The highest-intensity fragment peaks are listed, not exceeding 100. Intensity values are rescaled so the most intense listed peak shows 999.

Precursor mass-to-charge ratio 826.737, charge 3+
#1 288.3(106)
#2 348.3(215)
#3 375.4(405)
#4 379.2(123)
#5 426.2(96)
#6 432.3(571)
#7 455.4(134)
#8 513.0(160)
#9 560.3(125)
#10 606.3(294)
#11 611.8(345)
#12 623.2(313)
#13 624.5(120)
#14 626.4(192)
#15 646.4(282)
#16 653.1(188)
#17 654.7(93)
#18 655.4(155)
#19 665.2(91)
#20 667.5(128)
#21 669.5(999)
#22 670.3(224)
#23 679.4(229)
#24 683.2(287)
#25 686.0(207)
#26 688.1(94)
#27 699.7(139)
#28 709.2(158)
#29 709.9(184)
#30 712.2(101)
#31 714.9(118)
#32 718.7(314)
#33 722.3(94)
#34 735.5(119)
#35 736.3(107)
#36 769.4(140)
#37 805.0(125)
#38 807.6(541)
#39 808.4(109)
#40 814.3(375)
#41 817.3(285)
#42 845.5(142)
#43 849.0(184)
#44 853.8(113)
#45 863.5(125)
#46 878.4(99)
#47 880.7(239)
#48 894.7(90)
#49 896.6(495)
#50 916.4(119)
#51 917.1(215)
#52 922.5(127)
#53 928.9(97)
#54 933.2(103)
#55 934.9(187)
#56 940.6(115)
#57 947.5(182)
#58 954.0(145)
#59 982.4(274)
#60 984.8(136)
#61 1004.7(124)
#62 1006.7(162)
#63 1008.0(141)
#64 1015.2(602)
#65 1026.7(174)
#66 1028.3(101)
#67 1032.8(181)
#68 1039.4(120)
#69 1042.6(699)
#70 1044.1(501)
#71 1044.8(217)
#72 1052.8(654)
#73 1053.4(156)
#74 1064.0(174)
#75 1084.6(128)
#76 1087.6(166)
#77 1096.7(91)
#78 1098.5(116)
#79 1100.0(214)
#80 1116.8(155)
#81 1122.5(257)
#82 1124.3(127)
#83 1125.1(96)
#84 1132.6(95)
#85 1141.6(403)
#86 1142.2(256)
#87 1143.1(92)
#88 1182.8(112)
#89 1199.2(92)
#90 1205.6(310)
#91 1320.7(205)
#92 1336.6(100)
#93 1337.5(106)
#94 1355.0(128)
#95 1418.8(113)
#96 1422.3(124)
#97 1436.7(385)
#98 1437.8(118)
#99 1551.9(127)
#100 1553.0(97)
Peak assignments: 288.3 [y2], 375.4 [y3], 426.2 [b3-H2O], 432.3 [y4], 646.4 [y6], 669.5 [b13^2], 709.9 [b14-H2O^2], 718.7 [b14^2], 805.0 [y17-H3PO4^2], 917.1 [b18^2], 954.0 [y19^2], 1015.2 [b20-H2O^2], 1042.6 [y10], 1052.8 [b21^2], 1053.4 [b10], 1141.6 [y11], 1337.5 [b13], 1436.7 [b14], 1437.8 [b14 iso1], 1551.9 [y16-H3PO4], 1553.0 [y16-H3PO4 iso1]
ID: EWQAGSLGS(ph)GANVVDPLATLGSLR, moderate, 70% / EWQAGS(ph)LGSGANVVDPLATLGSLR, very low, 30%
Measured neutral mass: 2477.189 Da

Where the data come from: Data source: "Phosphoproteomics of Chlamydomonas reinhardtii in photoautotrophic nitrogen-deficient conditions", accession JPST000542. Sample conditions: organism: Chlamydomonas reinhardtii; material: cells; genotype: wild type; medium: photoautotrophic, nitrogen-deficient, air with 5% CO2. Proteins were proteolysed with trypsin. Mass spectrometer: LTQ Orbitrap. Fragment m/z values are accurate only to about 0.5.